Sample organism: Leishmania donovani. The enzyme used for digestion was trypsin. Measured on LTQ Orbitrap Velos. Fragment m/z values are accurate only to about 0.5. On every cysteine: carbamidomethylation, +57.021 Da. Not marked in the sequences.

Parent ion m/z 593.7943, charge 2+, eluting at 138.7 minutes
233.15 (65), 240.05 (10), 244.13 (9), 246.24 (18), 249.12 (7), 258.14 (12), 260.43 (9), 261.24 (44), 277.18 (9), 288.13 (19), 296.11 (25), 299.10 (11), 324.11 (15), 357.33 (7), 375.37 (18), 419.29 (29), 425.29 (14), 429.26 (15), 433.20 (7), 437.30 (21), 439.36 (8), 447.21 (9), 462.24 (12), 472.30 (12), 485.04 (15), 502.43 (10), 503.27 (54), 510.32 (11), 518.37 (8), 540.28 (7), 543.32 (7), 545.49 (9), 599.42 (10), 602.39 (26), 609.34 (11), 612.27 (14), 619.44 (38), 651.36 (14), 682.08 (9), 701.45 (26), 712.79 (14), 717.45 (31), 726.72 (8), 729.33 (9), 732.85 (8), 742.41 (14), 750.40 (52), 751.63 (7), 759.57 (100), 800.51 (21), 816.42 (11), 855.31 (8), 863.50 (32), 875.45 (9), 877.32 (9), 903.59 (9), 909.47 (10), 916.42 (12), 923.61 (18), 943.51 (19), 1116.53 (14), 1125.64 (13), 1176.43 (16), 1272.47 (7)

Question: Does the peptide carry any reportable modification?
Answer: Modifications to report: none.

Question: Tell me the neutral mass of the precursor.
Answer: 1185.574 Da = 2 × (m/z − 1.00728).

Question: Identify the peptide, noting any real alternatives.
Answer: CYIMTVPFR, 0.99

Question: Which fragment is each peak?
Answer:
296.11	a2+
324.11	b2+
419.29	y3+
437.30	b3+
518.37	y4+
540.28	a4+
602.39	y5-NH3+
619.44	y5+
651.36	b5-H2O+
750.40	y6+
863.50	y7+

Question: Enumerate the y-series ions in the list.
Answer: y3, y4, y5, y6 and y7.

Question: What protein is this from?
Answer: Uncharacterized protein (CGC20_13155, A0A504Y9P5), residues 202 to 210; it is shared, with other genes numbering 2.

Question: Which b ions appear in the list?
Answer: b2 and b3.

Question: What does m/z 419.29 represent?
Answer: The identity of the m/z 419.29 peak is y3+: the last 3 residues (PFR), charge 1+.